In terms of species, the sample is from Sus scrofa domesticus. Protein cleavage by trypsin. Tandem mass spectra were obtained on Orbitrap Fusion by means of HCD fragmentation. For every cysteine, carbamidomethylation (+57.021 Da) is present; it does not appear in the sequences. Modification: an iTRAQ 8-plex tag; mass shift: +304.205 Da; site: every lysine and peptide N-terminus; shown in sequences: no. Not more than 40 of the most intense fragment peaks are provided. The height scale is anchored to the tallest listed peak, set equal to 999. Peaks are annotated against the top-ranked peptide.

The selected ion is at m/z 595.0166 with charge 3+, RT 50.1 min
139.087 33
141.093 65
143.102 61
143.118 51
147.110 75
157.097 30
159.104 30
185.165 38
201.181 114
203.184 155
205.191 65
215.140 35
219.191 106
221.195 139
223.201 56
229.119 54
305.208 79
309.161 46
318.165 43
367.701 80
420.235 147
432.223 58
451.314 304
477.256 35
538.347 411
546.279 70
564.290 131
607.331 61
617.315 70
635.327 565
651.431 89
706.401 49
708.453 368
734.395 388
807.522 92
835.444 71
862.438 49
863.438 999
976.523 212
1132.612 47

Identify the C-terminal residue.
Lysine, i.e. K.

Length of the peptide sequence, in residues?
Residues: 12.

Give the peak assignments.
internal-VG 157.097; internal-VE 229.119; b1+ 420.235; y1+ 451.314; b2+ 477.256; y2+ 538.347; b3-H2O+ 546.279; b3+ 564.290; a4+ 607.331; b4-H2O+ 617.315; b4+ 635.327; y3+ 651.431; a5+ 706.401; y4+ 708.453; b5+ 734.395; y5+ 807.522; a6+ 835.444; b6+ 863.438; b7+ 976.523; b9+ 1132.612

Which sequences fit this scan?
DGSAVEIVGLSK, very high, 99%